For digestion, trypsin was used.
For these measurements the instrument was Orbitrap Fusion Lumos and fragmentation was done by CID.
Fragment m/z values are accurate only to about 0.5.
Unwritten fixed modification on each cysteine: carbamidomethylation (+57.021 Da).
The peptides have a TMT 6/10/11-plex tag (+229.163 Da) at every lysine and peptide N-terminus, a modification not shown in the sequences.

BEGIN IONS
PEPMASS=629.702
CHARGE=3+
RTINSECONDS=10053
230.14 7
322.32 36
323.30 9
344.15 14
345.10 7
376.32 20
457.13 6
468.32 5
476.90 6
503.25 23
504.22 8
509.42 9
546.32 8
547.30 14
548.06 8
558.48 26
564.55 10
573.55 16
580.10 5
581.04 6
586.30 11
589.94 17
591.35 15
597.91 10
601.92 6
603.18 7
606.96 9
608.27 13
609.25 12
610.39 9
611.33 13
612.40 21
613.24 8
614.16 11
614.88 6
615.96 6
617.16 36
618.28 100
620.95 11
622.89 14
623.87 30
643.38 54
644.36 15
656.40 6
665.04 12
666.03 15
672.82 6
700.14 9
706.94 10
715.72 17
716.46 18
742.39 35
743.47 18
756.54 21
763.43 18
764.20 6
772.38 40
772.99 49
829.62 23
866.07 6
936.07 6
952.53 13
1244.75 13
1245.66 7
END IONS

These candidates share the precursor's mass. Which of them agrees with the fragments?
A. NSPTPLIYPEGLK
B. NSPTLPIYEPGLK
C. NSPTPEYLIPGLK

B, sequence NSPTLPIYEPGLK.

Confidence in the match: firm
Identified fragments:
376.32	y(1)
546.32	y(3)
643.38	y(4)
322.32	y(4)^2
772.38	y(5)
573.55	y(8)^2
344.15	b(1)
742.39	b(5)
952.53	b(7)
476.90	b(7)^2
558.48	b(8)^2
1244.75	b(9)
622.89	b(9)^2
700.14	b(11)^2
756.54	b(12)^2
620.95	y(9)-18^2
763.43	y(12)-18^2
611.33	b(4)-18
623.87	precursor-18^3
644.36	y(4) iso1
743.47	b(5) iso1
1245.66	b(9) iso1